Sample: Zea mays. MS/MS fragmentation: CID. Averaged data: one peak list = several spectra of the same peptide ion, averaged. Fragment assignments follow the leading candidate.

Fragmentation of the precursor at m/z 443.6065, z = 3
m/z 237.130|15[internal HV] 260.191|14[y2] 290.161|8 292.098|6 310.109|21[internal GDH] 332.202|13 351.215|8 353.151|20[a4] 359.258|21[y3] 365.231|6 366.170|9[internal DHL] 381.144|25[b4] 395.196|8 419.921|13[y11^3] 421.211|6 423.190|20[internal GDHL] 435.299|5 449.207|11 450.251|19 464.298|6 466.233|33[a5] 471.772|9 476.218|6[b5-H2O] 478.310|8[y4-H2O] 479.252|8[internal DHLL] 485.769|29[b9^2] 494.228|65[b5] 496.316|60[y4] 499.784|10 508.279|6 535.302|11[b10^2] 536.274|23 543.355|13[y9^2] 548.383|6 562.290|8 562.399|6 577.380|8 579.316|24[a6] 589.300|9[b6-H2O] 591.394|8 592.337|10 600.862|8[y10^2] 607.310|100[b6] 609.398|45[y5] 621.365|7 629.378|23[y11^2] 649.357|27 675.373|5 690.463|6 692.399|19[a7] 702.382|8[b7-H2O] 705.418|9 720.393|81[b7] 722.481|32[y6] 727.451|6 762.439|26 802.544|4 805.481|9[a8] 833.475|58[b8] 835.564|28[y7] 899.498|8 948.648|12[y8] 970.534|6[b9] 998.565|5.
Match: AGDHLLLLHVIK
ID confidence: very high, 99%
Modified residues: none | Chemical formula: C62H105N17O15 | Calculated monoisotopic mass: 1327.7976 Da | Cleavages seen: 10 of 11 | Residues the ladder does not order: I11-K12